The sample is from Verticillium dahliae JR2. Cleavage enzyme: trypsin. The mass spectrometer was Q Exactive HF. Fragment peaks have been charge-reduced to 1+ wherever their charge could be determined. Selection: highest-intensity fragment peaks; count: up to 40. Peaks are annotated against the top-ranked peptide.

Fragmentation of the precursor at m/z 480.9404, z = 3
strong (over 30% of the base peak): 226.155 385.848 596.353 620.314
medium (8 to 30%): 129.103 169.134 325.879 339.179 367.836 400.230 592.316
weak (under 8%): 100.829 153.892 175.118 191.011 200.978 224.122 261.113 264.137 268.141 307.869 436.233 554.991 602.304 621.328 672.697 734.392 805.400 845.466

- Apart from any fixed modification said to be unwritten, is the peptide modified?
  Yes, record cyclisation to pyroglutamate on the N-terminus.

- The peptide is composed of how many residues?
  Residue count: 14.

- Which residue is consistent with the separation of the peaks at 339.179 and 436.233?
  Gap: 97.054 | Match: proline (P) | Residue mass: 97.053

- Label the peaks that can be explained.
  175.118 y1, 226.155 int PK, 268.141 b2, 339.179 b3, 400.230 y4, 436.233 b4, 596.353 y6, 602.304 b6-H2O, 620.314 b6, 845.466 b8

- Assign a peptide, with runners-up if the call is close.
  [-17.0265]-QRAPPSPKPVPGAR [0.99]

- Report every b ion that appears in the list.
  b2, b3, b4, b6 and b8.